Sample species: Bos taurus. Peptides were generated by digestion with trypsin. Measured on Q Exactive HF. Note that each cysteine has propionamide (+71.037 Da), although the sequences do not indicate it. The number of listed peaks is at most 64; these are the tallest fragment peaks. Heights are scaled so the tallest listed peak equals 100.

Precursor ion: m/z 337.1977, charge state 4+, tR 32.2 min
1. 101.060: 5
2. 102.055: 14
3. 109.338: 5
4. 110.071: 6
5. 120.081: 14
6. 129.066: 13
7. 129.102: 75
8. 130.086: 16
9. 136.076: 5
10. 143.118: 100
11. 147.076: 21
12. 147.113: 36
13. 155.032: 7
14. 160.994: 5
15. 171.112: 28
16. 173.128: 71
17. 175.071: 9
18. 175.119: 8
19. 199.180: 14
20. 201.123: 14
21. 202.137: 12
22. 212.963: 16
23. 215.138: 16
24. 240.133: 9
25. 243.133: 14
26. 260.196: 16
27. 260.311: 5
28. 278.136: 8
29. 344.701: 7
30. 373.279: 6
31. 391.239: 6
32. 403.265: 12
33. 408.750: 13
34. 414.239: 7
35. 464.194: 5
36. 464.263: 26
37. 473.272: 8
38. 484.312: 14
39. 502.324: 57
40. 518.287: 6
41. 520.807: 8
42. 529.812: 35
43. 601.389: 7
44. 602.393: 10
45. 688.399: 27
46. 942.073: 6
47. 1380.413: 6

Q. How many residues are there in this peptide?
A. Residue count: 13.

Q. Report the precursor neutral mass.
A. Evaluating 4 × (m/z − 1.00728) gives 1344.762 Da.

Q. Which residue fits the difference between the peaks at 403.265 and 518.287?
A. Here the gap is 115.022, a match for aspartate (D) with its residue mass of 115.027.

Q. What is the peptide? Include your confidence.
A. {"SSLLEKGLDGAKK": "99%"}

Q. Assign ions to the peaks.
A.
* 147.113 = y1+
* 403.265 = y4+
* 202.137 = y4++
* 518.287 = y5+
* 688.399 = y7+
* 344.701 = y7++
* 408.750 = y8++
* 473.272 = y9++
* 529.812 = y10++
* 391.239 = y11+++
* 175.071 = b2+
* 129.102 = y1-H2O+
* 130.086 = y1-NH3+
* 464.263 = y9-H2O++
* 520.807 = y10-H2O++
* 147.076 = a2+
* 484.312 = LLEK internal
* 102.055 = immonium E

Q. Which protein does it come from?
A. Dermcidin (DCD, P81605, Homo sapiens), residues 63 to 75.

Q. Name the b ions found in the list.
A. b2.